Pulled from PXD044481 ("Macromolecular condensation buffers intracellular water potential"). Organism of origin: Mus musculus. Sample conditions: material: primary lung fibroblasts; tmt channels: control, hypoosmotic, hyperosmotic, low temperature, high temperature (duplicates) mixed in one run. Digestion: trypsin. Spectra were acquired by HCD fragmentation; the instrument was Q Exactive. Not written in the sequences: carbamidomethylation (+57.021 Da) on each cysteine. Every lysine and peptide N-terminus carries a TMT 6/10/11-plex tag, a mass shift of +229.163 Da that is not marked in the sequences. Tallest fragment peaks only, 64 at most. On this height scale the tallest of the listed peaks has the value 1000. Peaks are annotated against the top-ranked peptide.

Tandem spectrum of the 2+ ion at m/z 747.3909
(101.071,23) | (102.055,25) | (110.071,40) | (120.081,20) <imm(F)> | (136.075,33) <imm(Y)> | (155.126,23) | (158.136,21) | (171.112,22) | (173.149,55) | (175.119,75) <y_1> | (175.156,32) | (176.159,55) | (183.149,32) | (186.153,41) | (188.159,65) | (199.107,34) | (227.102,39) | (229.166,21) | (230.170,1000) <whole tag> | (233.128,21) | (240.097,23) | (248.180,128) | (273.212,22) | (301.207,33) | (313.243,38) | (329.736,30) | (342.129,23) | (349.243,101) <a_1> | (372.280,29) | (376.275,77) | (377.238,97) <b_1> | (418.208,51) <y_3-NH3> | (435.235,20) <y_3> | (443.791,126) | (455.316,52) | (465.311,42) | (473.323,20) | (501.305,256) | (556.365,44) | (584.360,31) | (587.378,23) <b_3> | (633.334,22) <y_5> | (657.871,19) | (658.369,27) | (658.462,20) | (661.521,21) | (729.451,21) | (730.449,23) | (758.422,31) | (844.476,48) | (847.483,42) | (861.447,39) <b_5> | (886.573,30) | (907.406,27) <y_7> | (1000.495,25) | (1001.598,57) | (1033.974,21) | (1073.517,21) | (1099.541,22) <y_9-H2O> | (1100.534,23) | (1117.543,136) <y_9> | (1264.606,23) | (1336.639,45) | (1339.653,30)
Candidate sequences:
#1 FPICNPTPYR (almost certain)
PTMs: only the fixed ones; Elemental formula: C66[13C]4H105N16[15N]O17S; Calculated mass: 1492.7700 Da; Precursor error: -1.8 ppm; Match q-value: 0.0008; Precursor neutral mass: 1492.767 Da